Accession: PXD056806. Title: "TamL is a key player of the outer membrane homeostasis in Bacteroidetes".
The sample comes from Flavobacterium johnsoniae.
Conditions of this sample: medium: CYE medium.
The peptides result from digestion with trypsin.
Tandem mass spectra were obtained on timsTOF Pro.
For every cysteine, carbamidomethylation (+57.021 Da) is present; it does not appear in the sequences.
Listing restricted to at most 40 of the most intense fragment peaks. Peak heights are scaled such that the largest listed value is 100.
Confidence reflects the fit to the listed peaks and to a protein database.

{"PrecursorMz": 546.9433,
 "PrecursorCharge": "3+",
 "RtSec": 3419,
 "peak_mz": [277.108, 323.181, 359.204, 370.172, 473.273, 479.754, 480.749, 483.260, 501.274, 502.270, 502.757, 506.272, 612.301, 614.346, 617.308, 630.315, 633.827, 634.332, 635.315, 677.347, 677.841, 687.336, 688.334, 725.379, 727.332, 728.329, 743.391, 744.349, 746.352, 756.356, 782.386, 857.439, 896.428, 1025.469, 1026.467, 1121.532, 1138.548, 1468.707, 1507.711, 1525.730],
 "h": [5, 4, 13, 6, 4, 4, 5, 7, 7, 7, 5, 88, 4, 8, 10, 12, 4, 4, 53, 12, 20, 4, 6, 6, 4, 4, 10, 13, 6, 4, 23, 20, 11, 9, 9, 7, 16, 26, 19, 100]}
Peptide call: LGDSKLENFEFSPR
Confidence: 99%
Lower-ranked matches: none
Theoretical neutral mass: 1637.8049 Da
Precursor mass error: +1.9 ppm
Matched intensity: 79%
Backbone bonds with an ion: 11 of 13
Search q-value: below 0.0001
Organism: Flavobacterium johnsoniae
Observed mass: 1637.808 Da
Order not shown by the fragments: S12-R14
Identified fragments: 1525.730 is y13 | 506.272 is y4 | 635.315 is y5 | 1468.707 is y12 | 782.386 is y6 | 857.439 is b8 | 1507.711 is y13-H2O | 1138.548 is y9 | 359.204 is y3 | 677.347 is y11++ | 896.428 is y7 | 617.308 is y5-H2O | 743.391 is b7 | 1025.469 is y8 | 1026.467 is y8 13C | 614.346 is b6 | 483.260 is b5-H2O | 1121.532 is y9-NH3 | 725.379 is b7-H2O | 502.757 is b9++ | 634.332 is y10++ 13C | 633.827 is y10++